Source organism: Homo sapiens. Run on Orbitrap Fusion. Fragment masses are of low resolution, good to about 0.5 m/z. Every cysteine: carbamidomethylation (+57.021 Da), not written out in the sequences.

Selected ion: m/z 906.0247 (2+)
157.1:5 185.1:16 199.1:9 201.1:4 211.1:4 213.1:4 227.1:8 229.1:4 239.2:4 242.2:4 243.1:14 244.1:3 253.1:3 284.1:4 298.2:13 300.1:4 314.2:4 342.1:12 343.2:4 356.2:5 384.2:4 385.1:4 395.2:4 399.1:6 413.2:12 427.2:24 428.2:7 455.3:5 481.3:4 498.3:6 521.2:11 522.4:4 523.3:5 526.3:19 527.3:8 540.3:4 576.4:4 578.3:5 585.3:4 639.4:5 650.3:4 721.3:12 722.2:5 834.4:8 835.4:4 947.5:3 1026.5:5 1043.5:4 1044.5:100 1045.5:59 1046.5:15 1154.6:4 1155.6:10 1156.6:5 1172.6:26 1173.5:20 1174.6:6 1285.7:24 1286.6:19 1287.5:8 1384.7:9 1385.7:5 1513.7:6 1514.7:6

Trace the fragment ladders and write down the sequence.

The precursor is at m/z 906.0247, its charge is 2+, and its neutral mass is 1810.035 Da.

y series read C-terminus first; origin at water plus a proton (19.018):
y(n) 384.2: +365.2 = a stretch that the mass alone does not identify
y(n) 521.2: +137.0 = H
y(n) 650.3: +129.1 = E
y(n) 721.3: +71.0 = A
y(n) 834.4: +113.1 = L/I
y(n) 947.5: +113.1 = L/I
y(n) 1044.5: +97.0 = P
y(n) 1172.6: +128.1 = K/Q
y(n) 1285.7: +113.1 = L/I
y(n) 1384.7: +99.0 = V
y(n) 1513.7: +129.0 = E
Mass difference, last y ion to MH+: 297.3 = possibly C(+57.02) + H (order not shown)

b ladder as read from the N-terminus, with a proton (1.007) as the base:
b(n) 298.2: +297.2 = possibly C(+57.02) + H (order not shown)
b(n) 427.2: +129.0 = E
b(n) 526.3: +99.1 = V
b(n) 639.4: +113.1 = L/I

Result: {297.2}EVL(K/Q)PLLAEH{365.2}, incomplete where a mass is shown. L = Leu or Ile.

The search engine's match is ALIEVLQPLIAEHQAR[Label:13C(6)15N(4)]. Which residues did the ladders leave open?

297.2 = ALI (calculated 297.205)
365.2 = QAR[Label:13C(6)15N(4)] (calculated 365.205)
Calculated mass 1810.034 Da; observed 1810.035 Da.

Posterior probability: 99%
Fragment ions:
| m/z | ion |
|---|---|
| 157.1 | a2 |
| 185.1 | y1 or b2 |
| 239.2 | y2-17 |
| 298.2 | b3 |
| 384.2 | y3 |
| 399.1 | a4 |
| 427.2 | b4 |
| 428.2 | b4 isotope |
| 498.3 | a5 |
| 521.2 | y4 |
| 526.3 | b5 |
| 527.3 | b5 isotope |
| 639.4 | b6 |
| 650.3 | y5 |
| 721.3 | y6 |
| 722.2 | y6 isotope |
| 834.4 | y7 |
| 835.4 | y7 isotope |
| 947.5 | y8 |
| 1026.5 | y9-18 |
| 1044.5 | y9 |
| 1045.5 | y9 isotope |
| 1154.6 | y10-18 |
| 1155.6 | y10-17 |
| 1156.6 | y10-17 isotope |
| 1172.6 | y10 |
| 1173.5 | y10 isotope |
| 1285.7 | y11 |
| 1286.6 | y11 isotope |
| 1384.7 | y12 |
| 1385.7 | y12 isotope |
| 1513.7 | y13 |
| 1514.7 | y13 isotope |